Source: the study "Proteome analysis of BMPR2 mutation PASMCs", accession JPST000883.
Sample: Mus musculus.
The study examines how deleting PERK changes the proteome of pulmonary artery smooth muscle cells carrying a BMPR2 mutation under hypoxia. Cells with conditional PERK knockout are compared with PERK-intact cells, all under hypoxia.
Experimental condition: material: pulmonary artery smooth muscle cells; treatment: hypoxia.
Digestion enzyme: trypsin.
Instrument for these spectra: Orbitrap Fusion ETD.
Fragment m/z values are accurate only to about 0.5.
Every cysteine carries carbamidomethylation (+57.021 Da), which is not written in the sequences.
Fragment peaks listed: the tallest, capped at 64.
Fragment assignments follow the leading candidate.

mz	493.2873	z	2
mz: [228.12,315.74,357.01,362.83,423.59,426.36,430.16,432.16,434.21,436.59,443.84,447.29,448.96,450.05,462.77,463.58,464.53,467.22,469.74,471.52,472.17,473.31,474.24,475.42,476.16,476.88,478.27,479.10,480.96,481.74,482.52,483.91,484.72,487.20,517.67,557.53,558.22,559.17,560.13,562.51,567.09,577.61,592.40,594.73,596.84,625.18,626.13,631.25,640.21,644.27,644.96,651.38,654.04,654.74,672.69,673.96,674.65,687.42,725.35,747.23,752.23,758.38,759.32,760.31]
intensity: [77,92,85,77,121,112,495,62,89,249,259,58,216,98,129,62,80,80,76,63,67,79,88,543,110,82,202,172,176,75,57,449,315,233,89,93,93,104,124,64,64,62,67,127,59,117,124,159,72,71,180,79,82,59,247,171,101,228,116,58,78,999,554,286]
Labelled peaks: 758.38 [y7], 228.12 [b2], 483.91 [precursor-H2O(2+)], 759.32 [y7 isotope]
Candidate: NITDIPKGK (65%) / VKAEGPGLSK (15%)
Different peptides fit this precursor.
Neutral mass: 984.560 Da